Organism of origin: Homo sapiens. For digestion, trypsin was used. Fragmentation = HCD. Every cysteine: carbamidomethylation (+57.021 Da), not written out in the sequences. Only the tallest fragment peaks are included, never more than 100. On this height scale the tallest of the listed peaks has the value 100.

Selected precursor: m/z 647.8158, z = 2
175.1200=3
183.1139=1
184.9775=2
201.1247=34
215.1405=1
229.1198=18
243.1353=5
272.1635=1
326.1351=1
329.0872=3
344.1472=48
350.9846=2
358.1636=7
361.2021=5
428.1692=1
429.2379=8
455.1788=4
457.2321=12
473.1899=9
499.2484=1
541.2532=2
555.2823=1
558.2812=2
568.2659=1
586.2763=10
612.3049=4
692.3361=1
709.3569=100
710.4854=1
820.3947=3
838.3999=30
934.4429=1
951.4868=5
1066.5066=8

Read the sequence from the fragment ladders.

From precursor m/z 647.8158 and charge 2+, the neutral mass comes to 1293.617 Da.

From the C-terminus, the y series, with water plus one proton (19.018) as its origin:
y1 175.1200: +156.1022 = R
y2 361.2021: +186.0821 = W
y4 555.2823: +194.0802 = perhaps G + H (order unknown)
y5 612.3049: +57.0226 = G
y6 709.3569: +97.0520 = P
y7 838.3999: +129.0430 = E
y8 951.4868: +113.0869 = L/I
y9 1066.5066: +115.0198 = D
Step from the last y ion to MH+: 228.12 = perhaps D + L/I, or E + V (order unknown)

b series, reading in from the N-terminus, initial value a proton (1.007):
b2 229.1198: +228.1125 = perhaps D + L/I, or E + V, or M + P (order unknown)
b3 344.1472: +115.0274 = D
b4 457.2321: +113.0849 = L/I
b5 586.2763: +129.0442 = E

So far the sequence reads (228.1125 Da)DLEPG(194.0802 Da)WR, with masses in place of the unread parts. Mass does not tell L from I, so L stands for either.

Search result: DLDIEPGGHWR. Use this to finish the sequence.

DL weighs 228.111, for the gap of 228.1125.
GH weighs 194.080, for the gap of 194.0802.
The peptide's calculated mass is 1293.610 Da.

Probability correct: 99%
Peak assignments:
175.12 → y1
201.12 → a2
215.14 → internal-IE-CO
229.12 → b2
243.14 → internal-IE
326.14 → b3-H2O
344.15 → b3
358.16 → internal-DIE
361.20 → y2
429.24 → a4
457.23 → b4
555.28 → y4
558.28 → a5
568.27 → b5-H2O
586.28 → b5
612.30 → y5
692.34 → y6-NH3
709.36 → y6
820.39 → y7-H2O
838.40 → y7
951.49 → y8
1066.51 → y9